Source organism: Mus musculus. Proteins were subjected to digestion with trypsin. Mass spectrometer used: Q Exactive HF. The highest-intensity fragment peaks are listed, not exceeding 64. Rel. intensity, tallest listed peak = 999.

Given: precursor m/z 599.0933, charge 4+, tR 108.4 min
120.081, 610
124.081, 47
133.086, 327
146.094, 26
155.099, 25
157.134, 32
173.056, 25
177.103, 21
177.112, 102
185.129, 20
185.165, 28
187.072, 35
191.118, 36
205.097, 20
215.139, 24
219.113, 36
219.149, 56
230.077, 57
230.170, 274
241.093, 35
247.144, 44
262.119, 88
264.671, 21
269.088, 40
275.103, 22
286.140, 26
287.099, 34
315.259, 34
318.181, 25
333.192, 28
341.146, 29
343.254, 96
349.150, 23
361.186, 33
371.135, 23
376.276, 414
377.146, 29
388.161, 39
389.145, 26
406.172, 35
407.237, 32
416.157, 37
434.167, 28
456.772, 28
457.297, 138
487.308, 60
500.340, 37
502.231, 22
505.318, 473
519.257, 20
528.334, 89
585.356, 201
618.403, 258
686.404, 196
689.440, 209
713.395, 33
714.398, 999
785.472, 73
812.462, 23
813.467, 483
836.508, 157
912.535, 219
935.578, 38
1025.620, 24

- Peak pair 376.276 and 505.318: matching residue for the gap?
  It works out to 129.042, which fits glutamate (E) (residue mass 129.043).

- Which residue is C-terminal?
  Lysine, i.e. K.

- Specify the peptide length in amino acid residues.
  It contains 19 residues.

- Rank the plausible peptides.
    [+229.1629]-LNAGEVVIGDGGFVFALEK[+229.1629] | 99%

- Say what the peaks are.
  F immonium = 120.081; int AL-CO = 157.134; int GD = 173.056; int GF-CO = 177.103; int AL = 185.129; int GE = 187.072; int FA-CO = 191.118; int GF = 205.097; int FA = 219.113; int FV-CO = 219.149; int GDG = 230.077; intact tag = 230.170; int FV = 247.144; int GGF = 262.119; int GEV = 286.140; int GDGG = 287.099; a1 = 315.259; int VFA = 318.181; b1 = 343.254; int GGFV = 361.186; y1 = 376.276; int DGGF = 377.146; b2 = 457.297; y2-H2O = 487.308; a3 = 500.340; y2 = 505.318; b3 = 528.334; b4 = 585.356; y3 = 618.403; a5 = 686.404; y4 = 689.440; b5 = 714.398; a6 = 785.472; b6 = 813.467; y5 = 836.508; b7 = 912.535; y6 = 935.578; b8 = 1025.620

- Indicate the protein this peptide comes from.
  Betaine--homocysteine S-methyltransferase 1 (Bhmt, O35490), residues 17 to 35 (not unique: other genes encoding it, 1).

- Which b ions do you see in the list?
  b1, b2, b3, b4, b5, b6, b7 and b8.

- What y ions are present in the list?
  y1, y2, y3, y4, y5 and y6.

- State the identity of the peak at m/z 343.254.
  m/z 343.254 represents b1, namely the first residue (L), charge 1+.